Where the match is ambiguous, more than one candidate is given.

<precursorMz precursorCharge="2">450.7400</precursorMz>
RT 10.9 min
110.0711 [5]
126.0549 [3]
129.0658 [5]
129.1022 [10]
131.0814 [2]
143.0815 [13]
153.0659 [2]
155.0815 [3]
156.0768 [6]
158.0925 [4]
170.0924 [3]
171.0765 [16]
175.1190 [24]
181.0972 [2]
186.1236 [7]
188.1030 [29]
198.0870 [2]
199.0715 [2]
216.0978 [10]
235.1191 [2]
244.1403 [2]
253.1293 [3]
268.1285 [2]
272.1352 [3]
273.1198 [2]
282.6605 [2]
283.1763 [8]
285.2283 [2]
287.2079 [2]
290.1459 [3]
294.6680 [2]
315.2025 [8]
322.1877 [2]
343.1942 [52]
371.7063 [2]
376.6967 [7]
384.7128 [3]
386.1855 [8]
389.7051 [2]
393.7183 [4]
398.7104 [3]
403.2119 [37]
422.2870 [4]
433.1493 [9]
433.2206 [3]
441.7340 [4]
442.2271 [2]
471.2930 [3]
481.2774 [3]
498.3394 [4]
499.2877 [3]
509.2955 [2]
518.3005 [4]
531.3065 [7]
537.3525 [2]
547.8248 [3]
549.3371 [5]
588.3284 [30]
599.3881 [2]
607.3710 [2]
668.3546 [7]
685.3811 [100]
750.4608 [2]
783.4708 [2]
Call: NTPGKPMR (very strong)
Modified residues: none | Monoisotopic mass: 899.4647 Da | Mass error: +0.8 ppm | Matched intensity: 68% | Cleavages seen: 6 of 7 | Source protein: Dystrophin (DMD, P11532) | Organism: Homo sapiens | Neutral mass: 899.465 Da | Stretches of unproven order: P6-M7
Peak assignments: 685.3811 y6 | 343.1942 y6^2+ | 403.2119 y3 | 588.3284 y5 | 188.1030 a2 | 175.1190 y1 | 216.0978 b2 | 386.1855 y3-NH3 | 283.1763 internal PGK | 668.3546 y6-NH3 | 531.3065 y4 | 186.1236 internal GK | 441.7340 prec-H2O^2+ | 393.7183 y7^2+ | 158.0925 y1-NH3 | 155.0815 internal PG | 384.7128 y7-H2O^2+ | 198.0870 b2-H2O | 442.2271 prec-NH3^2+ | 294.6680 y5^2+ | 199.0715 b2-NH3

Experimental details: Organism of origin: Homo sapiens. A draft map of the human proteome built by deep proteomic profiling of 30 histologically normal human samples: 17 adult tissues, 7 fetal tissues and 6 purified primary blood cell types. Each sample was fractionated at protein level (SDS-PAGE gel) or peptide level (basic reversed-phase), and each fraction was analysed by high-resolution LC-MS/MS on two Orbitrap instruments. Digested with trypsin. Which fragmentation method? HCD.